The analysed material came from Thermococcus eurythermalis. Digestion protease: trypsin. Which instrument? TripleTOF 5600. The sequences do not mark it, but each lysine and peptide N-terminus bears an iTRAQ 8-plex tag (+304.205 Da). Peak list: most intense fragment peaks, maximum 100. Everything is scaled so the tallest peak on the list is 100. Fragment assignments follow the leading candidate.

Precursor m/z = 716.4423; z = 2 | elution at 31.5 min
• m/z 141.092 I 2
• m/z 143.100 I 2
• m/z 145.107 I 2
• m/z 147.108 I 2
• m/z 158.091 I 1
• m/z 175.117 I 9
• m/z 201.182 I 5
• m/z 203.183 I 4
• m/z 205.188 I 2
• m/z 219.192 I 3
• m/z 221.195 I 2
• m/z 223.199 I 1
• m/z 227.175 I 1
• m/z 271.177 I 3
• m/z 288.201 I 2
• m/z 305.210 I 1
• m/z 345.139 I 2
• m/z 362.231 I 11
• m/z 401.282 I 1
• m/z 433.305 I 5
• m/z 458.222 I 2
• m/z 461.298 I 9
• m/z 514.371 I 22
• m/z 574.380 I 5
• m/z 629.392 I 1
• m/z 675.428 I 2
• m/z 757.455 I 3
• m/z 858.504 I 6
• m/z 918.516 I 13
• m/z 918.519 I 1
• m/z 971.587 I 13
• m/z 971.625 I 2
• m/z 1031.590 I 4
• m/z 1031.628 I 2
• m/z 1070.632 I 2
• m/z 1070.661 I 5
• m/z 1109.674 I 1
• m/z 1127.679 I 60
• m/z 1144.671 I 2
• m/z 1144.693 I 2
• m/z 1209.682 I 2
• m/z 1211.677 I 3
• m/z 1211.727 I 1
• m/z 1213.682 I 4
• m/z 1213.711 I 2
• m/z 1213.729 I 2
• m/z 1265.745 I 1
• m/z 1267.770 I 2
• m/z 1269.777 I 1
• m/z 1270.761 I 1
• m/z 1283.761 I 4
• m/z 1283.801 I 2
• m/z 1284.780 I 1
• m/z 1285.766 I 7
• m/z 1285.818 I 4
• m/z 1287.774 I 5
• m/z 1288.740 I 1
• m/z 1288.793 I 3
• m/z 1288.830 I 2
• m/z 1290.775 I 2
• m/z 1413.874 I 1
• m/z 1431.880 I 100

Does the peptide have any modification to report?
The answer is no.

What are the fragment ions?
y_1 at 175.117, y_2 at 288.201, y_3 at 401.282, y_4 at 514.371, y_5 at 629.392, y_6 at 757.455, y_7 at 858.504, y_8 at 971.587, y_9 at 1070.661, b_1 at 362.231, b_2 at 461.298, b_3 at 574.380, b_4 at 675.428, b_6 at 918.519, b_7 at 1031.590, b_8 at 1144.693, y_1-17 at 158.091, y_2-17 at 271.177, b_8-17 at 1127.679, a_2 at 433.305, prec at 1431.880, int LI at 227.175, int TQD at 345.139, int LTQD at 458.222, tag ion at 305.210

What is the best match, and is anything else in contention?
GVLTQDLIIR (prob. 99%)

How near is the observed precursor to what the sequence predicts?
The mass error is -4.4 ppm, as the calculated m/z is 716.4455.

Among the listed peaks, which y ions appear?
y1, y2, y3, y4, y5, y6, y7, y8 and y9.